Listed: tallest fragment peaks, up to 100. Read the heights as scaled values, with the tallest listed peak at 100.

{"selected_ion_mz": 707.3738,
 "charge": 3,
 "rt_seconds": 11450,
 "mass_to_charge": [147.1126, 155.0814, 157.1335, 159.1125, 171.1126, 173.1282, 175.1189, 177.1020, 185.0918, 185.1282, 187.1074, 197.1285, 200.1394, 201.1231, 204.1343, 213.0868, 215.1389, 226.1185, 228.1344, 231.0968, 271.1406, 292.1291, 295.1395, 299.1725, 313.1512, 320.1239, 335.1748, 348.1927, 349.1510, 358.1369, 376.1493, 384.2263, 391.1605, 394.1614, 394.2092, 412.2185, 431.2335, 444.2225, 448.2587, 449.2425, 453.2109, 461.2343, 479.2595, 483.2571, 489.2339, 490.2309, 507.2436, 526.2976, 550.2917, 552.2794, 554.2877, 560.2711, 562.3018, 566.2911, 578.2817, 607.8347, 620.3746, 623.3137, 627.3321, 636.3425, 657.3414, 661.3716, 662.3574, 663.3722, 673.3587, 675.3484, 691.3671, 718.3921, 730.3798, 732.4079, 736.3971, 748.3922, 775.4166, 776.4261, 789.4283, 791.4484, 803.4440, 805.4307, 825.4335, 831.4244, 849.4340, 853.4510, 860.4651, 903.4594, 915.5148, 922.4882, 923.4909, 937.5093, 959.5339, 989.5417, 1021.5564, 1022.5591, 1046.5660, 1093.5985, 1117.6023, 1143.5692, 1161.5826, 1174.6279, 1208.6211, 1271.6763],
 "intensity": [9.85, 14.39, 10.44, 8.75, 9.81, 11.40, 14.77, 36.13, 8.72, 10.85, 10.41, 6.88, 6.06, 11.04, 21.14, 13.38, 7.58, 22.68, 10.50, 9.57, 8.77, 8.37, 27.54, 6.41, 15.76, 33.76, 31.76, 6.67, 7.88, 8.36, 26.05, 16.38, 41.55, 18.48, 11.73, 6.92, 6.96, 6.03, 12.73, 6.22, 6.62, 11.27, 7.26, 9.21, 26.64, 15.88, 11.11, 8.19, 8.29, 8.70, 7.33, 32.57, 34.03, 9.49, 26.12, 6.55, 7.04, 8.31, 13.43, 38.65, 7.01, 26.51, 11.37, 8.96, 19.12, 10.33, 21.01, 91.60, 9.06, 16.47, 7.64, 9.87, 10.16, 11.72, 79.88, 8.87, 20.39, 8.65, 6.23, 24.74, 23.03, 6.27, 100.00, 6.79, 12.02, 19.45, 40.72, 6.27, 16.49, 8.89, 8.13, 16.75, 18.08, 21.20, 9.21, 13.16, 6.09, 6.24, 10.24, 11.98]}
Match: ETYLALGTPGASVAAGVNLMK[Carbamidomethyl]
Confidence in the match: moderate, 70%
Alternative assignments: ETYLALGTPGASVAAGVNLM[Carbamidomethyl]K (very low, 5%)
Measured neutral mass: 2119.100 Da
Fragment annotation, taking the likeliest candidate: 860.4651 is y8; 718.3921 is y6; 789.4283 is y7; 636.3425 is y13 2+; 562.3018 is y4; 560.2711 is b5-H2O; 335.1748 is y2; 489.2339 is b4-H2O; 661.3716 is y5; 578.2817 is b5; 376.1493 is b3-H2O; 831.4244 is b8-H2O; 849.4340 is b8; 226.1185 is int(PGA); 204.1343 is y1; 691.3671 is b6; 673.3587 is b6-H2O; 394.1614 is b3; 1046.5660 is y10; 959.5339 is y9; 384.2263 is int(GVNL); 313.1512 is int(GTPG); 155.0814 is int(PG); 627.3321 is y13-H2O 2+; 213.0868 is b2-H2O; 1143.5692 is b12-H2O; 448.2587 is y3; 1271.6763 is y13; 507.2436 is b4; 185.1282 is int(LA); 228.1344 is int(NL); 157.1335 is int(LA-CO); 187.1074 is y1-NH3; 748.3922 is b7; 171.1126 is int(LG); 231.0968 is b2; 483.2571 is int(PGASVA); 1117.6023 is y11; 730.3798 is b7-H2O; 663.3722 is a6; 271.1406 is int(GVN); 431.2335 is y3-NH3; 412.2185 is int(PGASV); 348.1927 is int(YLA); 299.1725 is int(VAAG); 1174.6279 is y12; 449.2425 is int(TYLA); 1161.5826 is b12; 200.1394 is int(NL-CO)

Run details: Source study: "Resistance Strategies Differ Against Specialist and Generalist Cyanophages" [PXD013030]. Sample conditions: organism: Synechococcus; treatment: cyanophage infection. Protease for the digest: trypsin. The spectra come from Q Exactive, and fragmentation was by HCD.